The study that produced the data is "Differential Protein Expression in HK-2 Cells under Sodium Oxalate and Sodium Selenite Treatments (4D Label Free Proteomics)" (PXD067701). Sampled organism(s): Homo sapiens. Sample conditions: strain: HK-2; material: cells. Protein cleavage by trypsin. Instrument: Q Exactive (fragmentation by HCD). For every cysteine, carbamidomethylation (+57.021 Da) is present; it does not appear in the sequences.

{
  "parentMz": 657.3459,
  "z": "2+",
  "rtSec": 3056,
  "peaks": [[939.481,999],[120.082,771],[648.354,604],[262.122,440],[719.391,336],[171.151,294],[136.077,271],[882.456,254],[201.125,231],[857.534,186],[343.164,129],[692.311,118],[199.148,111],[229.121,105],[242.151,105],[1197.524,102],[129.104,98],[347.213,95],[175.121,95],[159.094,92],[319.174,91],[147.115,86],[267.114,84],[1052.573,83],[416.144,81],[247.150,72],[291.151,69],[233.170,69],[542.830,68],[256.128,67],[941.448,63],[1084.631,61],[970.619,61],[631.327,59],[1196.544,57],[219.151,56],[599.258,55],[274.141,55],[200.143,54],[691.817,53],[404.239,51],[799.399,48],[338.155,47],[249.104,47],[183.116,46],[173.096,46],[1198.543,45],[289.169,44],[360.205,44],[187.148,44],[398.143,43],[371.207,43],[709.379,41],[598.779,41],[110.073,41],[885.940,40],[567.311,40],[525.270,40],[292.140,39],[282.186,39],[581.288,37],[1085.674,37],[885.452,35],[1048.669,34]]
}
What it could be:
#1 GGFIGYAPYVNR, almost certain
Mods: none; Molecular formula: C62H88N16O16; Calculated monoisotopic mass: 1312.6564 Da; Mass error: +15.8 ppm; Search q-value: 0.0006; Protein: Procollagen-lysine,2-oxoglutarate 5-dioxygenase 2 (PLOD2, O00469); Stretches of unproven order: G1-F3, P8-V10
Identified fragments: 175.12 is y1, 289.17 is y2, 648.35 is y5, 719.39 is y6, 882.46 is y7, 939.48 is y8, 1052.57 is y9, 262.12 is b3, 371.21 is y3-NH3, 631.33 is y5-NH3, 120.08 is imm. F, 136.08 is imm. Y